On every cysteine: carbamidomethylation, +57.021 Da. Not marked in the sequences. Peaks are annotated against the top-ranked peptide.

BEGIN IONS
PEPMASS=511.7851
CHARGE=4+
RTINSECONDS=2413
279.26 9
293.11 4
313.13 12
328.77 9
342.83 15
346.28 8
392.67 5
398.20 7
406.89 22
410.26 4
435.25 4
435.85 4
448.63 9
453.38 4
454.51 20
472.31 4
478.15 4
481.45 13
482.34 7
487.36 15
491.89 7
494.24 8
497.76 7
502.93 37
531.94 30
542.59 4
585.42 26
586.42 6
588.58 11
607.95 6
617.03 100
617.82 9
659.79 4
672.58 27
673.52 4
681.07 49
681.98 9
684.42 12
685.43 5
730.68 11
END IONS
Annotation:
342.83  b6++
406.89  b7++
454.51  y13+++
472.31  b4
481.45  y9++
487.36  y14+++
491.89  b9++
531.94  y10++
542.59  b10++
585.42  b5
586.42  b5 isotope
588.58  y11++
617.03  y12++
681.07  y13++
684.42  b6
685.43  b6 isotope
730.68  y14++
Proposed peptide: DTRVIVQGITGSTALFHTK (prob. 90%)
Molecular formula: C90H150N26O28 | Matched intensity: 64% | Cleavages seen: 7 of 18 | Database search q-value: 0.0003 | Protein's organism: Bacillus subtilis | Observed mass: 2043.111 Da

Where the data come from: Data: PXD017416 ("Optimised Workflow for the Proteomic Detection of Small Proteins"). The sample comes from Bacillus subtilis subsp. subtilis str. 168. The sample: strain: 168 trp+; material: cells (intracellular proteins); extract: Lys-C digest; method: LTQ Orbitrap Elite, CID. How were the ions fragmented? By CID. Fragment tolerance: 0.5 m/z.